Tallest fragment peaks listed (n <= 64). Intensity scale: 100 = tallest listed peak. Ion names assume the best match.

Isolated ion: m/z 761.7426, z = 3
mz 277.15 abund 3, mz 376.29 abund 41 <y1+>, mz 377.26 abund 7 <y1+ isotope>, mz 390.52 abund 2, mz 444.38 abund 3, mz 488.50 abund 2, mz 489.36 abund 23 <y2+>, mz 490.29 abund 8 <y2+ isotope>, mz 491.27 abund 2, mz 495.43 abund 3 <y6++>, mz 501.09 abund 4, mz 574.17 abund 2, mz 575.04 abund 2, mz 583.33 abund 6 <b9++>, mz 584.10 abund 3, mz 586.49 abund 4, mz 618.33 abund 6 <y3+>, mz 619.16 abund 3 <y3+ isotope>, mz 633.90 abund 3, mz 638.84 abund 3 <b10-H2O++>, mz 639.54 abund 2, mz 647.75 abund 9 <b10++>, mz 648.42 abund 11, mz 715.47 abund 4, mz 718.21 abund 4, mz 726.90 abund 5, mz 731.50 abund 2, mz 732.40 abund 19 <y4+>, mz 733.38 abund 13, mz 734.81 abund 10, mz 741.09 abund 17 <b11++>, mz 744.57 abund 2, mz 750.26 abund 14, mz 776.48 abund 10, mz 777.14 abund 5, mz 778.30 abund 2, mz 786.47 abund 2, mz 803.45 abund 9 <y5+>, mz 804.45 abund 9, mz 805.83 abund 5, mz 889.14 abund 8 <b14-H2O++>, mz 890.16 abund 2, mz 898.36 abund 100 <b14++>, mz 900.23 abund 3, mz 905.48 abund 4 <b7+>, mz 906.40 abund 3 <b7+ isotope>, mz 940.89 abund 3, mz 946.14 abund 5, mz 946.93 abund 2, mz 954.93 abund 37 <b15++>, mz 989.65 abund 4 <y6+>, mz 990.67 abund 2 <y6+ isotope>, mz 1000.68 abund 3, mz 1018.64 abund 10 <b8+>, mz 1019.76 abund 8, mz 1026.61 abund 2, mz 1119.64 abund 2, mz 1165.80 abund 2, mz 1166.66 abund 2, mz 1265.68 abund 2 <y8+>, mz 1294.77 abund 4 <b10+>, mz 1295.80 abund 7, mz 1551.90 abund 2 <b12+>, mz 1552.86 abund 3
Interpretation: (+229.16)-VEGAFATIM(+15.99)EWANEIK(+229.16)
ID confidence: secure, 99%
Next best: none
Mods: a TMT 6/10/11-plex tag on the N-terminus, oxidation on M9 and a TMT 6/10/11-plex tag on K16; Molecular formula: C98[13C]8H165N21[15N]2O30S; Calculated monoisotopic mass: 2282.2023 Da; Precursor mass error: +1.6 ppm; Share of listed intensity explained: 65%; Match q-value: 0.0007; From protein: Pyruvate, phosphate dikinase (PPDK, A0SNX6); Organism: Paratrimastix pyriformis; Precursor neutral mass: 2282.206 Da; Stretches of unproven order: V1-T7

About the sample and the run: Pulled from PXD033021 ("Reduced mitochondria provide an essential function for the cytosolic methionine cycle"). Sample species: Paratrimastix pyriformis. Proteolysis was carried out with trypsin. Instrument: Orbitrap Fusion; fragmentation: CID. Fragments were measured at unit resolution, so match them within 0.5 m/z.